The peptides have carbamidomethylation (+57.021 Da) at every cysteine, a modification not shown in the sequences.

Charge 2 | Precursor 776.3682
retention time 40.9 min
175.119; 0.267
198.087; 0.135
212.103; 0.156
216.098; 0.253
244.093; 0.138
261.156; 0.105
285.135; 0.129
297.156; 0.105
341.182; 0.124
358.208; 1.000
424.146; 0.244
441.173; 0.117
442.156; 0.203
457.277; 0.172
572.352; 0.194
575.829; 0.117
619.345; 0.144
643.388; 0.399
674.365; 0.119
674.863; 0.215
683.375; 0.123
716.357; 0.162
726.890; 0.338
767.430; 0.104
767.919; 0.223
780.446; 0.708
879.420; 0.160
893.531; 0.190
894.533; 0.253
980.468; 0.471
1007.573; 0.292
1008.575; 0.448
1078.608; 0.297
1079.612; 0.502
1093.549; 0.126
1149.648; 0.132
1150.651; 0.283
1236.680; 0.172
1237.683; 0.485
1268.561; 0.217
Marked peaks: 216.10 a2; 244.09 b2; 261.16 y2; 341.18 y3-NH3; 358.21 y3; 441.17 b4-H2O; 442.16 b4-NH3; 457.28 y4; 716.36 y7; 879.42 y8; 980.47 y9; 1093.55 y10
Proposed peptides:
#1 QDNTITYSGDVPNK (99%)
Mods: none
Explained intensity: 30%
From protein: Serine-threonine-isoleucine rich protein (EHI_098510, C4LXD1)
Taxon: Entamoeba histolytica
Neutral mass: 1550.722 Da
Residues the ladder does not order: Q1-D2, N3-T4, S8-D10, N13-K14
Likely also present: VSQSAANIHAANLVR, charge 2, m/z 775.92; its peaks: 175.12 y1; 572.35 y5; 643.39 y6; 780.45 y7; 893.53 y8; 1007.57 y9; 1078.61 y10; 1149.65 y11; 1236.68 y12

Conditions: Species sampled: Entamoeba histolytica HM-1:IMSS. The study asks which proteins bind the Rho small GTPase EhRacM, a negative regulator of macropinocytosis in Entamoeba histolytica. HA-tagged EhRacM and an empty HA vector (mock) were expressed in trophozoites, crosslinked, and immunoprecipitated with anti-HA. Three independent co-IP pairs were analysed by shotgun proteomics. Conditions of this sample: strain: HM-1:IMSS; material: trophozoites; genotype: empty vector (pEhEx-HA mock); treatment: DSP crosslinking; medium: BIS medium; extract: anti-HA co-immunoprecipitation eluate. Protein cleavage by trypsin. Acquisition was done on Orbitrap Fusion Lumos.